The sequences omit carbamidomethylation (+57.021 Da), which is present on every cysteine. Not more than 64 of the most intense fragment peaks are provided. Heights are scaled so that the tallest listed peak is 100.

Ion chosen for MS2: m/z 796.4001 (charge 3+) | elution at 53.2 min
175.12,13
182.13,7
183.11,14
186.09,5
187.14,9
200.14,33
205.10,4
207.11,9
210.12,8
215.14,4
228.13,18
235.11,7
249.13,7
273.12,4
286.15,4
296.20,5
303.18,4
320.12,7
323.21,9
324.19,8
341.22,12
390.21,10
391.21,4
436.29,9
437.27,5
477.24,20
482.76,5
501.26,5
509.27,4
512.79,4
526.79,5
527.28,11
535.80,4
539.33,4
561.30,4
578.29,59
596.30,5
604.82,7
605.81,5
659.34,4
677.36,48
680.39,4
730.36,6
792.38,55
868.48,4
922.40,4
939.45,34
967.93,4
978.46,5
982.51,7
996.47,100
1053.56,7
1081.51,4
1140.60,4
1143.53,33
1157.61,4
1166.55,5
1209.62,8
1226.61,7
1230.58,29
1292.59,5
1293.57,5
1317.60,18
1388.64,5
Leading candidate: QVILKDTSNASSFGFDVTSSQR
Assignment confidence: very high
Mods: none
Formula: C102H163N29O37
Backbone bonds with an ion: 15 of 21
Source protein: Nephrocystin 3-like N-terminal domain-containing protein (ASPBRDRAFT_211648, A0A1L9U3L0)
Protein positions: 1557-1578
Observed mass: 2386.178 Da
Order not shown by the fragments: Q1-V2, L4-N9
Assigned peaks: [(175.12, "y1"), (186.09, "NA internal"), (200.14, "a2"), (205.10, "FG internal"), (207.11, "SF-CO internal"), (210.12, "b2-H2O"), (228.13, "b2"), (235.11, "SF internal"), (273.12, "SNA internal"), (286.15, "y2-NH3"), (303.18, "y2"), (320.12, "GFD internal"), (323.21, "b3-H2O"), (324.19, "b3-NH3"), (341.22, "b3"), (390.21, "y3"), (436.29, "b4-H2O"), (437.27, "b4-NH3"), (477.24, "y4"), (526.79, "b10-H2O²⁺"), (527.28, "b10-NH3²⁺"), (535.80, "b10²⁺"), (578.29, "y5"), (659.34, "y6-H2O"), (677.36, "y6"), (680.39, "b6-NH3"), (792.38, "y7"), (868.48, "b8-NH3"), (939.45, "y8"), (978.46, "y9-H2O"), (982.51, "b9-NH3"), (996.47, "y9"), (1053.56, "b10-NH3"), (1140.60, "b11-NH3"), (1143.53, "y10"), (1157.61, "b11"), (1230.58, "y11"), (1317.60, "y12"), (1388.64, "y13")]

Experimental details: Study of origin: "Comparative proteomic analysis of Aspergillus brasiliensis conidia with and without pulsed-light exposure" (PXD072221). Source organism: Aspergillus brasiliensis CBS 101740. Conditions of this sample: strain: CBS 101740; material: conidia; treatment: untreated control; dose: 0 J/cm2. Proteins were proteolysed with trypsin. Which instrument? Q Exactive HF.